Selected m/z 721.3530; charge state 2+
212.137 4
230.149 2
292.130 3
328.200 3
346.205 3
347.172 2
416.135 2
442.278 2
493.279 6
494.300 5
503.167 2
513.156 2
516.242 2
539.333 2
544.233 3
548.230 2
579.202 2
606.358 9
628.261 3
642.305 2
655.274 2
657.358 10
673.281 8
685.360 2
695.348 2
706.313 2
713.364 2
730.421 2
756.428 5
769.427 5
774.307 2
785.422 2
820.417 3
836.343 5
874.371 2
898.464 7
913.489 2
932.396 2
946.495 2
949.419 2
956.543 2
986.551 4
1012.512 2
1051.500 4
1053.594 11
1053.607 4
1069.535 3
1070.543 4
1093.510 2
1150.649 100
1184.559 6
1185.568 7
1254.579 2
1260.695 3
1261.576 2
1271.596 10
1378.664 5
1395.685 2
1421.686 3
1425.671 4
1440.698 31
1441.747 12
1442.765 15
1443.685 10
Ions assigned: 346.205 (y3) | 493.279 (y4) | 606.358 (y5) | 769.427 (y6) | 898.464 (y7) | 1012.512 (y8) | 1069.535 (y9) | 1184.559 (y10) | 1271.596 (y11) | 544.233 (b5) | 673.281 (b6) | 836.343 (b7) | 949.419 (b8) | 328.200 (y3-18) | 1051.500 (y9-18) | 1254.579 (y11-17) | 655.274 (b6-18) | 932.396 (b8-17) | 230.149 (a2) | 516.242 (a5) | 347.172 (int. FQA) | 1070.543 (y9 13C) | 1185.568 (y10 13C)
Call: [Carbamidomethyl]-LSDGNEYLFQAK, probability 0.85
Chemical formula: C64H96N16O22 | Calculated mass: 1440.6885 Da | Precursor error: +2.0 ppm | Matched intensity: 26% | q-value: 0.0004 | Protein: Spectrin beta chain, non-erythrocytic 1 (Sptbn1, Q62261) | Species: Mus musculus | Measured neutral mass: 1440.691 Da

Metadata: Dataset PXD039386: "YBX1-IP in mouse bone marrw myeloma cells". Sampled organism(s): Mus musculus. Cell lysis, YBX1 immunoprecipitation, SDS-PAGE, in-gel reduction (DTT), alkylation (iodoacetamide) and trypsin digestion, peptide extraction with acetonitrile/formic acid; LC-MS/MS on Q Exactive HF. Digestion of the proteins employed trypsin. Which instrument and fragmentation? Q Exactive HF and CID.